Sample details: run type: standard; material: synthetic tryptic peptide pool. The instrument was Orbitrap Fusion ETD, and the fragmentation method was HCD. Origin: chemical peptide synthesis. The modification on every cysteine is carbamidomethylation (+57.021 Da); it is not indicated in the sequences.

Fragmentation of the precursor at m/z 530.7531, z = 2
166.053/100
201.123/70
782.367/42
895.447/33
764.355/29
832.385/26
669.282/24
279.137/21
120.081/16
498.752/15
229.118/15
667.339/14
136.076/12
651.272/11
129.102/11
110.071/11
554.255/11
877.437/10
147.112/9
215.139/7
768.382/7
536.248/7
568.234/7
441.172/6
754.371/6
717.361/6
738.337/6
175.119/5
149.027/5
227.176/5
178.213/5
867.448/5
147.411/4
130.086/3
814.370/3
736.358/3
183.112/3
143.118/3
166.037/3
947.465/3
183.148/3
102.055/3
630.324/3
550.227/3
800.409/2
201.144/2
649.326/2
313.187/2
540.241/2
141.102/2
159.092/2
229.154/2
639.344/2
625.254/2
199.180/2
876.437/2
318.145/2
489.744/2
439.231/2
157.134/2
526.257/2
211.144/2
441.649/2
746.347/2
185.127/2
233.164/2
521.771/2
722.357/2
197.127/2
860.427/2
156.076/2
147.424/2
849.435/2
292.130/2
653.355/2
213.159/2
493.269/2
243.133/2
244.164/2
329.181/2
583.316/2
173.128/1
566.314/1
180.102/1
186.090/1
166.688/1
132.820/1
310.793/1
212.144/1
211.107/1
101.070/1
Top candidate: DLDSHTLIM(ox) (0.99)
PTMs: oxidation on M9
Molecular formula: C44H73N11O17S
Mass error: +0.9 ppm
Explained intensity: 71%
Bonds covered: 7 of 8
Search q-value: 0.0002
Precursor neutral mass: 1059.492 Da
Termini: one end was not made by the enzyme
Residues the ladder does not order: D1-L2
Annotated peaks: 102.055 -> y1-CH4SO, 110.071 -> imm. H, 166.053 -> y1, 199.180 -> internal-LI-CO, 201.123 -> a2, 211.107 -> b2-H2O, 215.139 -> y2-CH4SO, 227.176 -> internal-LI, 229.118 -> b2, 279.137 -> y2, 439.231 -> internal-SHTL, 441.172 -> internal-DSHT, 493.269 -> y4, 498.752 -> parent-CH4SO++, 540.241 -> a5, 550.227 -> b5-H2O, 568.234 -> b5, 630.324 -> y5, 651.272 -> b6-H2O, 653.355 -> y6-CH4SO, 669.282 -> b6, 717.361 -> y6, 754.371 -> a7, 764.355 -> b7-H2O, 768.382 -> y7-CH4SO, 782.367 -> b7, 814.370 -> y7-H2O, 832.385 -> y7, 867.448 -> a8, 877.437 -> b8-H2O, 895.447 -> b8